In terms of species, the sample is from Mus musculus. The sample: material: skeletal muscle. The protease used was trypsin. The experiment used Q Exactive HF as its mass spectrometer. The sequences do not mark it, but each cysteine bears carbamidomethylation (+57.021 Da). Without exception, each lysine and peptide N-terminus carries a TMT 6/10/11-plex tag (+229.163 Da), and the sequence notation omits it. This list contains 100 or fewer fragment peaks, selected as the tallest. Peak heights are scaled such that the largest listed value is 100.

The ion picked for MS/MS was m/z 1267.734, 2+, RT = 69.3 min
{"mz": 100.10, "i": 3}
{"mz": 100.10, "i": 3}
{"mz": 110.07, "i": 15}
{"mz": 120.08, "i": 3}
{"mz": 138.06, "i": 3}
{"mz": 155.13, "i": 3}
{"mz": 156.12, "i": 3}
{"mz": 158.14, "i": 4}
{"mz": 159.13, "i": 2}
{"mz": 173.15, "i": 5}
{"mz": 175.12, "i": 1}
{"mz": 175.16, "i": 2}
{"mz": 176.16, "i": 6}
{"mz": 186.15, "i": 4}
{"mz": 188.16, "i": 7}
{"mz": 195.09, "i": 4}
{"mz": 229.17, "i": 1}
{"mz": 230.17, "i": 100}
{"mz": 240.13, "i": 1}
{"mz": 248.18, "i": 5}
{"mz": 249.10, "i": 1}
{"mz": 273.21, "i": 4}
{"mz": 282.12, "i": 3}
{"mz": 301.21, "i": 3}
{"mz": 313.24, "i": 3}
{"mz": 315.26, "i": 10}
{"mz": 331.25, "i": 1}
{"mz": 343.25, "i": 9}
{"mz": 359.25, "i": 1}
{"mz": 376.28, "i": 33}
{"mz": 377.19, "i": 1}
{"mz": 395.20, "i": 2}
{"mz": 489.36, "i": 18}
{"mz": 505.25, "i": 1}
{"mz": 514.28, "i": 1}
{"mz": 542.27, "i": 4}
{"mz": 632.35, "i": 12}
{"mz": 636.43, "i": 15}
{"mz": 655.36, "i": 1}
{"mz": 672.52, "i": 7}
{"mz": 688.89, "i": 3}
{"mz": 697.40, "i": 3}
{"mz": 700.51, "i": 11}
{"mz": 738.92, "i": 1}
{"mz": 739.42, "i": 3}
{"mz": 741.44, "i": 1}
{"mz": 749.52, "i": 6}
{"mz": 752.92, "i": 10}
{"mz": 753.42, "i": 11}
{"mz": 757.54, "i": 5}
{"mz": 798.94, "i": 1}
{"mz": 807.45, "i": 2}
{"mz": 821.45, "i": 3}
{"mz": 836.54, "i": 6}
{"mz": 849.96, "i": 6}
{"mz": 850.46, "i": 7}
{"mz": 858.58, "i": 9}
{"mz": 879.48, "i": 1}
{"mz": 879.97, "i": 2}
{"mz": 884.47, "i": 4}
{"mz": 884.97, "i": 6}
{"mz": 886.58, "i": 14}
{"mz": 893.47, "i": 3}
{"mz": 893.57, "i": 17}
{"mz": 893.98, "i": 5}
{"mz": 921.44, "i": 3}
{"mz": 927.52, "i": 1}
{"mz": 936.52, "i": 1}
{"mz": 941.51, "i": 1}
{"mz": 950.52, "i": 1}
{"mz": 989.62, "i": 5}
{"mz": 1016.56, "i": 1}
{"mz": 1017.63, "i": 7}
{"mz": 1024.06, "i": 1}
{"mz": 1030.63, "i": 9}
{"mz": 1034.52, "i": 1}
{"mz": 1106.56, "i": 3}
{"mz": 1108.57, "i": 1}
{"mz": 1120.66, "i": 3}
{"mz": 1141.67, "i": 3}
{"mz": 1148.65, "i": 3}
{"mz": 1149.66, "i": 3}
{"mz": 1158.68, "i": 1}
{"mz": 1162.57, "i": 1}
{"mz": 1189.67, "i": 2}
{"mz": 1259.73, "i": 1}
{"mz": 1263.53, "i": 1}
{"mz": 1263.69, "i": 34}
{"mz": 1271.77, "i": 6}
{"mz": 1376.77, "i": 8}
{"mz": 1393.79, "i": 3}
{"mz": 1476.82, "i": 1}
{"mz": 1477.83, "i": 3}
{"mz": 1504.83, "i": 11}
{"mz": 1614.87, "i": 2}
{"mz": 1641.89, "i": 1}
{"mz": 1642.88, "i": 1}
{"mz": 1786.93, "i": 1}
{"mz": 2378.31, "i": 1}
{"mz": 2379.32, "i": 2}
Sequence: LKGEMMDLQHGSLFLK
Confidence in the match: firm, 99%
Chemical formula: C106[13C]12H195N24[15N]3O29S2 | Theoretical neutral mass: 2533.4369 Da | Matched intensity: 76% | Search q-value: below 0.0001 | Source protein: L-lactate dehydrogenase A chain (Ldha, P06151) | Location: 58-73 | Species: Mus musculus | Neutral mass: 2533.453 Da
Fragment annotation: 110.07 -> imm(H) | 120.08 -> imm(F) | 195.09 -> internal HG | 230.17 -> cleaved tag | 282.12 -> internal HGS | 315.26 -> a1+ | 343.25 -> b1+ | 359.25 -> y1-NH3+ | 376.28 -> y1+ | 395.20 -> internal HGSL | 489.36 -> y2+ | 636.43 -> y3+ | 672.52 -> a2+ | 688.89 -> b8++ | 700.51 -> b2+ | 749.52 -> y4+ | 752.92 -> b9++ | 753.42 -> b9++ isotope | 757.54 -> b3+ | 821.45 -> b10++ | 836.54 -> y5+ | 849.96 -> b11++ | 850.46 -> b11++ isotope | 858.58 -> a4+ | 884.47 -> b12-H2O++ | 884.97 -> b12-H2O++ isotope | 886.58 -> b4+ | 893.47 -> b12++ | 893.57 -> y6+ | 893.98 -> b12++ isotope | 941.51 -> b13-NH3++ | 989.62 -> a5+ | 1017.63 -> b5+ | 1030.63 -> y7+ | 1120.66 -> a6+ | 1141.67 -> y8-NH3+ | 1148.65 -> b6+ | 1149.66 -> b6+ isotope | 1158.68 -> y8+ | 1263.69 -> b7+ | 1271.77 -> y9+ | 1376.77 -> b8+ | 1504.83 -> b9+ | 1641.89 -> b10+ | 1642.88 -> b10+ isotope